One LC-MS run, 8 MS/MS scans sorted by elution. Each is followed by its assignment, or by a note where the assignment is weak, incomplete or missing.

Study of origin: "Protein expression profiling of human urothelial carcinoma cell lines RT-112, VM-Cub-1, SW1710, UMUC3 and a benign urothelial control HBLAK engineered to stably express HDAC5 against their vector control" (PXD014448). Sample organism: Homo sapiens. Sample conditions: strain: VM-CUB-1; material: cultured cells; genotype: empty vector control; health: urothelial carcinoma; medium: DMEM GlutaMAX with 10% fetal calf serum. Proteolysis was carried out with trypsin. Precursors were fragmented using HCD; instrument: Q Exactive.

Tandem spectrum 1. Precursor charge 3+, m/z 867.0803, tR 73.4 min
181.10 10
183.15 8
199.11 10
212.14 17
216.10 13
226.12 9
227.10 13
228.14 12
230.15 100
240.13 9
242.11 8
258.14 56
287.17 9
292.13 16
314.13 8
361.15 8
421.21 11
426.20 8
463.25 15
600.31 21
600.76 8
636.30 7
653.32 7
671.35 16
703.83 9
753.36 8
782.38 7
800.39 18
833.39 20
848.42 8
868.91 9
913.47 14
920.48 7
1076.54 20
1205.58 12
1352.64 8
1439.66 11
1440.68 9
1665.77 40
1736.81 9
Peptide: [+57.0215]-SLYQSAGVAPESFEYIEAHGTGTK
Posterior probability: 0.75
Fragment matches: 230.15 (a(2)), 258.14 (b(2)), 1665.77 (y(15)), 600.31 (y(6)), 833.39 (y(15) 2+), 1076.54 (y(10)), 800.39 (y(8)), 671.35 (y(7)), 292.13 (int. YQ), 463.25 (y(5)), 913.47 (y(9)), 227.10 (int. PE), 216.10 (int. QS), 1205.58 (y(11)), 228.14 (int. AGV), 421.21 (b(3)), 199.11 (int. PE-CO), 240.13 (b(2)-H2O), 1736.81 (y(16)), 868.91 (y(16) 2+), 287.17 (y(3)-H2O), 1352.64 (y(12)), 314.13 (int. PES), 782.38 (y(8)-H2O), 636.30 (b(5))

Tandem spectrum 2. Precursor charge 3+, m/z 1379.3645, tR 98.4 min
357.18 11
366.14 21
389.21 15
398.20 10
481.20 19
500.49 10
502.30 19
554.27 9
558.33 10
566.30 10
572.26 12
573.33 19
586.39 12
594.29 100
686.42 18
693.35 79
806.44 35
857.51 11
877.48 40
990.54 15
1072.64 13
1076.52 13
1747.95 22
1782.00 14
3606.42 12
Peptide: DIQNTQC[+57.0215]LLNVEHLSAGC[+57.0215]PHVTLQFADSKGDVGLGLVK isolated at M+2
Posterior probability: 0.45
Close rivals: DIQNTQC[+57.0215]LLN[+0.9840]VEHLSAGC[+57.0215]PHVTLQFADSKGDVGLGLVK isolated at M+1 0.10
Deamidation and a 13C precursor both add about 1 Da.
Fragment matches (best match): 1747.95 (y(17)), 1072.64 (y(11)), 572.26 (b(5)), 586.39 (y(6)), 357.18 (b(3)), 857.51 (y(9))

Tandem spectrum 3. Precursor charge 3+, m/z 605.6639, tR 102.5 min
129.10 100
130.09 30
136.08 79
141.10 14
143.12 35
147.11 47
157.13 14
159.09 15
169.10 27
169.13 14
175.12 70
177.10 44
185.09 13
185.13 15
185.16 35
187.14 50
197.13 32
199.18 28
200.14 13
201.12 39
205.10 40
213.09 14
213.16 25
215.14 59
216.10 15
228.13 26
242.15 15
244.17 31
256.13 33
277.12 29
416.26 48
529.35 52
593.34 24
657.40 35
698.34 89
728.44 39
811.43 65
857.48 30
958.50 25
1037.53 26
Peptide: [+42.0106]-SSRLPDIFEAQIAGLR
Posterior probability: 0.65
Fragment matches: 698.34 (b(6)), 175.12 (y(1)), 811.43 (b(7)), 529.35 (y(5)), 416.26 (y(4)), 728.44 (y(7)), 657.40 (y(6)), 857.48 (y(8)), 958.50 (b(8)), 242.15 (int. IAG)

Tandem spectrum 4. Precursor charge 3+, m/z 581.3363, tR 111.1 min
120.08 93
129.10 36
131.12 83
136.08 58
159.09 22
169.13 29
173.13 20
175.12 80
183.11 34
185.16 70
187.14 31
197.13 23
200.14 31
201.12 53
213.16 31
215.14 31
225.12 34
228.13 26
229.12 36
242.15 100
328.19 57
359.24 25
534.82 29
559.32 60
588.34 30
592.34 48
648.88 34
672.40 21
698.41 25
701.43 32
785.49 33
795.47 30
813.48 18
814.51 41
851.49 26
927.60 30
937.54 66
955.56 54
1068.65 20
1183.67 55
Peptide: no reliable match

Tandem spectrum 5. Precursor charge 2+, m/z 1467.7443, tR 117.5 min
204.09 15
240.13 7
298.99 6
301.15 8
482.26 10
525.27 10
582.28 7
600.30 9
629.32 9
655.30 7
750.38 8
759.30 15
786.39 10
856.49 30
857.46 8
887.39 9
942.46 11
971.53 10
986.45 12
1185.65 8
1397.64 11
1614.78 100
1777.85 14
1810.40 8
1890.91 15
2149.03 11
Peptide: SVNSLDGLASVLYPGC[+57.0215]DTLDKVFTYAK isolated at M+1
Posterior probability: 0.90
Fragment matches: 1614.78 (y(14)), 856.49 (y(7)), 1890.91 (y(16)), 1777.85 (y(15)), 971.53 (y(8)), 786.39 (b(8)), 482.26 (y(4)), 629.32 (y(5)), 750.38 (y(13)-H2O 2+), 1185.65 (y(10)), 301.15 (b(3)), 655.30 (b(7)-H2O)

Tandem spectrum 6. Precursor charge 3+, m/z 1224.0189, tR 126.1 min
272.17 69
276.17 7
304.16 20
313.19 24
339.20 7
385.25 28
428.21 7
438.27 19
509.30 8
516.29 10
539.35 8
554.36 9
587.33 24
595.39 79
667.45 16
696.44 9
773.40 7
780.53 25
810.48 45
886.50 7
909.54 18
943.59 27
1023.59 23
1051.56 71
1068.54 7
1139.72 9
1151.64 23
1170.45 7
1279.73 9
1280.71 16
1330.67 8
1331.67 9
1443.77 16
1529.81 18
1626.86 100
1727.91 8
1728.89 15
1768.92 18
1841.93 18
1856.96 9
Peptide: LKLQALIYPVLQALDFNTPSYQQNVNTPILPR isolated at M+2
Posterior probability: 0.95
Fragment matches: 1626.86 (y(14)), 595.39 (y(5)), 272.17 (y(2)), 810.48 (y(7)), 385.25 (y(3)), 943.59 (b(8)), 780.53 (b(7)), 313.19 (int. LQA), 1151.64 (y(10)), 1023.59 (y(9)), 438.27 (int. PVLQ), 1841.93 (y(16)), 1529.81 (y(13)), 909.54 (y(8)), 667.45 (b(6)), 1279.73 (y(11)), 696.44 (y(6)), 1139.72 (b(10)), 554.36 (b(5)), 1727.91 (y(15)), 428.21 (int. QALD)

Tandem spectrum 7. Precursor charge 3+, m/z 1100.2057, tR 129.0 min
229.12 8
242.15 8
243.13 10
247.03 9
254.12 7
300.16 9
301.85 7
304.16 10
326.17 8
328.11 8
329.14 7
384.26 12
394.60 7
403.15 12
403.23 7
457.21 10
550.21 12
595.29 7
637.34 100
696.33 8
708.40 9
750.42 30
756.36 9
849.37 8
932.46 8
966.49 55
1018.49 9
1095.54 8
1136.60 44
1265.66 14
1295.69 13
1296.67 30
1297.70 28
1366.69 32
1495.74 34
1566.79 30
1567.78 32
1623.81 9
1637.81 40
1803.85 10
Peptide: DTEGFGELLQQAEQLAAETEGISELPHVER isolated at M+2
Posterior probability: 0.85
Fragment matches: 637.34 (y(5)), 966.49 (y(8)), 1136.60 (y(10)), 1637.81 (y(15)), 1495.74 (y(13)), 1366.69 (y(12)), 750.42 (y(6)), 1566.79 (y(14)), 1265.66 (y(11)), 550.21 (b(5)), 403.15 (b(4)), 243.13 (int. EL), 304.16 (y(2)), 300.16 (int. GEL), 849.37 (b(8)), 242.15 (int. LQ), 1095.54 (y(20)-NH3 2+), 229.12 (int. VE), 328.11 (b(3)-H2O), 403.23 (y(3))

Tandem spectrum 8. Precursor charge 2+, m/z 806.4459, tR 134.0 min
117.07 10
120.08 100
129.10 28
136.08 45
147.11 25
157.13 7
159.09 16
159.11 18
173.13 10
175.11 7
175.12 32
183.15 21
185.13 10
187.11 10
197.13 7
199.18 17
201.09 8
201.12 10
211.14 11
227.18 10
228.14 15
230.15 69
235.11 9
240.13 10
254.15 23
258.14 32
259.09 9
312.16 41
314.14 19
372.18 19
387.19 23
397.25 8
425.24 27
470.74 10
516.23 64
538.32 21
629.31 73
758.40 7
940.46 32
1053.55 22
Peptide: [+57.0215]-SLEELPVDIILASVG
Posterior probability: 0.75
Fragment matches: 629.31 (b(5)), 230.15 (a(2)), 516.23 (b(4)), 312.16 (int. PVD), 258.14 (b(2)), 940.46 (b(8)), 425.24 (int. LPVD), 387.19 (b(3)), 1053.55 (b(9)), 538.32 (int. PVDII), 372.18 (int. LEE), 117.07 (a(1)), 240.13 (b(2)-H2O), 175.11 (y(2))